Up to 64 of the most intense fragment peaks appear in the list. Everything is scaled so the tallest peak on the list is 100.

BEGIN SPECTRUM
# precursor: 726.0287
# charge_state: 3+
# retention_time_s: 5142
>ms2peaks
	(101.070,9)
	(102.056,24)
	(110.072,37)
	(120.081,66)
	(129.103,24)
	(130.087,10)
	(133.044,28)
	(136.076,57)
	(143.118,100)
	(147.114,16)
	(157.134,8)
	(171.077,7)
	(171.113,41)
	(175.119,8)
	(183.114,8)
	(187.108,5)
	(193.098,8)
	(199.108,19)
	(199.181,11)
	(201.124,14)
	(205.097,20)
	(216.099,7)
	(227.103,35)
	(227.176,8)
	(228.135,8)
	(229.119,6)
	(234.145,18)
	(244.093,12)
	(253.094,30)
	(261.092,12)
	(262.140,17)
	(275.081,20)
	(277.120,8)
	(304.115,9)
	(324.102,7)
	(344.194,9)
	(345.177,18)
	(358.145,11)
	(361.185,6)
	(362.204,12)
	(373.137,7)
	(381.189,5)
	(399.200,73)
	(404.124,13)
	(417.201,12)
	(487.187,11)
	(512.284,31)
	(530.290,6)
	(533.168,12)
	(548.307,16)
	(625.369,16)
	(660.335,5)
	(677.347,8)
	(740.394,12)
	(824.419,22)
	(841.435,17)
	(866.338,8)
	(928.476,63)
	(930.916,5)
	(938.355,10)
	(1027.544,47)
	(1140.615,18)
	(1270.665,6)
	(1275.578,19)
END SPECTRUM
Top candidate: GILGYC[+57.0215]NEEIVSTDIIHDK
Estimated confidence: 99%
Modified residues: carbamidomethylation on C6
Theoretical neutral mass: 2175.0518 Da
Mass error: +5.7 ppm
Explained intensity: 66%
From protein: Glyceraldehyde-3-phosphate dehydrogenase (HMPREF9195_01187, A0AA87NQA6)
Residues whose order the peaks leave open: G1-I2, L3-I10, S12-T13
Peak identities: imm. E (102.056), imm. H (110.072), y1-H2O+ (129.103), y1-NH3+ (130.087), imm. C(cam) (133.044), imm. Y (136.076), a2+ (143.118), y1+ (147.114), b2+ (171.113), VS internal (187.108), IL-CO internal (199.181), DI-CO internal (201.124), NE-CO internal (216.099), IL internal (227.176), DI internal (229.119), NE internal (244.093), HD internal (253.094), y2+ (262.140), C[+57.0215]N internal (275.081), STD internal (304.115), YC[+57.0215] internal (324.102), NEE internal (373.137), y3-H2O+ (381.189), y3+ (399.200), C[+57.0215]NE internal (404.124), STDI internal (417.201), y4+ (512.284), C[+57.0215]NEE internal (533.168), y5+ (625.369), y6+ (740.394), y7-NH3+ (824.419), y8+ (928.476), y9+ (1027.544)

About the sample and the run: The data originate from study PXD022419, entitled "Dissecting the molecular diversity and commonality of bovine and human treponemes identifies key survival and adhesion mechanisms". The sample: organism: Treponema sp. T19; material: cell pellet. Proteolysis was carried out with trypsin. Instrument: Q Exactive.